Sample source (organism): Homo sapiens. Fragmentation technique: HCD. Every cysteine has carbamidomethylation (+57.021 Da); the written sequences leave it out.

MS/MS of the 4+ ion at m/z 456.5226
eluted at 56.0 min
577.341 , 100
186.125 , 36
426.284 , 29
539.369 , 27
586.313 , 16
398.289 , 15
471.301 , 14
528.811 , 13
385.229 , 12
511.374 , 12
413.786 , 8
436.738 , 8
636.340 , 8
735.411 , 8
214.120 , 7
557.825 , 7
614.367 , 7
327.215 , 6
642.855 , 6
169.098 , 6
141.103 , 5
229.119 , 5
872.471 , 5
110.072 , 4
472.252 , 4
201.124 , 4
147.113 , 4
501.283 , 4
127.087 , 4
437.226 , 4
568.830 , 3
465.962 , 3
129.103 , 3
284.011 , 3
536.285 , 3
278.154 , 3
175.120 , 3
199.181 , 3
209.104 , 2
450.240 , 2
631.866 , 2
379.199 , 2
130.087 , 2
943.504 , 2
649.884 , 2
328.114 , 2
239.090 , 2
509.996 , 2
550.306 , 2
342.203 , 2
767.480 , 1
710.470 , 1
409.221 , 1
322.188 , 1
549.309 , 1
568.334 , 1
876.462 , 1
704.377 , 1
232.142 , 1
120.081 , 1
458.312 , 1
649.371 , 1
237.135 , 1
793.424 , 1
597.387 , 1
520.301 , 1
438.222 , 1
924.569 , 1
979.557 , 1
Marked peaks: b4+ (426.284) | b5+ (539.369) | y11++ (586.313) | a4+ (398.289) | a5+ (511.374) | y8++ (436.738) | y6+ (636.340) | y7+ (735.411) | b3+ (327.215) | y12++ (642.855) | y8+ (872.471) | Imm-H (110.072) | y9++ (472.252) | y1+ (147.113) | b2-NH3++ (127.087) | y1-H2O+ (129.103) | y2+ (278.154) | y4+ (450.240) | y3+ (379.199) | y1-NH3+ (130.087) | y9+ (943.504) | int(LID) (342.203) | b7+ (767.480) | int(LAH) (322.188) | y5+ (549.309)
Call: RLGVLIDLAHVSVATMK, 99%
Calculated monoisotopic mass: 1822.0499 Da
Explained intensity: 38%
Neutral mass: 1822.061 Da